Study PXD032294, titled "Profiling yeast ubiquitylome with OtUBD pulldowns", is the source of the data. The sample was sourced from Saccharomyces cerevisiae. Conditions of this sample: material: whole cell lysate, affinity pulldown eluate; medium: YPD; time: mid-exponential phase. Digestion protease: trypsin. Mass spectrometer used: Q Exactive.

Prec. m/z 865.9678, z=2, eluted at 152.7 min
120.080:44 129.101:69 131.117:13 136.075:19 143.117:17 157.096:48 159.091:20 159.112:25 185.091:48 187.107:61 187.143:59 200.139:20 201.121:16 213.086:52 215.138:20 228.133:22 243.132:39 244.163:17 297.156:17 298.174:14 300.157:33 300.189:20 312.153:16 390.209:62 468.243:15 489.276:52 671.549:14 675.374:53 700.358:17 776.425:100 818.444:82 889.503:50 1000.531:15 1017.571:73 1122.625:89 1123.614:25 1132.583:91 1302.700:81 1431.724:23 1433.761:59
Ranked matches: {"SVLEGIDQLTSVVSQR": "99%"}
Modified residues: none; Elemental formula: C73H127N21O27; Calculated mass: 1729.9210 Da; Precursor mass error: +0.0 ppm; Intensity explained: 54%; Backbone bonds with an ion: 10 of 15; Protein: Protein-lysine N-methyltransferase EFM1 (EFM1, P38732); Protein positions: 372-387; Observed mass: 1729.921 Da; Residues the ladder does not order: S1-V2, G5-I6, S11-V12, S14-R16
Identified fragments:
mz,ion
776.43,y7
1132.58,y10
1302.70,y12
1017.57,y9
390.21,y3
187.11,b2
187.14,internal LT-28
675.37,y6
489.28,y4
889.50,y8
243.13,internal LE
300.16,internal LEG
159.11,a2
1431.72,y13
300.19,b3
215.14,internal LT
468.24,b5-18
1000.53,y9-17